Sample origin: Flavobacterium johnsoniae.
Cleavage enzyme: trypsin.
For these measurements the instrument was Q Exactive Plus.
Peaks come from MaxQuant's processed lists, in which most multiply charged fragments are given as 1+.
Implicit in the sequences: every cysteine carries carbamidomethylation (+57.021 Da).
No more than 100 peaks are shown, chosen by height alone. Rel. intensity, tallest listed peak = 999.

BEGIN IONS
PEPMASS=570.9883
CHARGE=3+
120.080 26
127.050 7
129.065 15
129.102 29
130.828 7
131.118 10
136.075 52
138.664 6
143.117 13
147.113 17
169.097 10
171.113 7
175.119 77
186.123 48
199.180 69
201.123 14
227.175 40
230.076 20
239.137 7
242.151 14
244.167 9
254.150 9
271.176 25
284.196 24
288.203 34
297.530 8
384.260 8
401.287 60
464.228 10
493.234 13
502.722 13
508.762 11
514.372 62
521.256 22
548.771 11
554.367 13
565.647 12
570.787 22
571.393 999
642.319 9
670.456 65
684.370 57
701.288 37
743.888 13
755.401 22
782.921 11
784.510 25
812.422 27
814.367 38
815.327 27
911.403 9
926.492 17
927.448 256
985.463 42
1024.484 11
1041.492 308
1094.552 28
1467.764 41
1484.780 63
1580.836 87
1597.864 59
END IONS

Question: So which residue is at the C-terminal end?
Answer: Arginine, written R.

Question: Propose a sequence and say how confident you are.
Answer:
1. ILDRGEAGDNVGLLLR [0.99]

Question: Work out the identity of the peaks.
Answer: y1 = 175.12, y2 = 288.20, y3 = 401.29, y4 = 514.37, y6 = 670.46, y7 = 784.51, y14 = 1484.78, y15 = 1597.86, b2 = 227.18, b6 = 684.37, b7 = 755.40, b8 = 812.42, b9 = 927.45, b9++ = 464.23, b10 = 1041.49, b10++ = 521.26, y2-NH3 = 271.18, y3-NH3 = 384.26, y5-NH3 = 554.37, y14-NH3 = 1467.76, y15-NH3 = 1580.84, b10-NH3 = 1024.48, a2 = 199.18, internal-AG = 129.07, internal-GL-CO = 143.12, internal-GL = 171.11, internal-DN = 230.08, internal-GLL = 284.20

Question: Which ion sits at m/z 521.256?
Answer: The annotation at m/z 521.256 is b10++, which stands for the first 10 residues (ILDRGEAGDN), charge 2+.

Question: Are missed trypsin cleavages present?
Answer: 1 (after R4).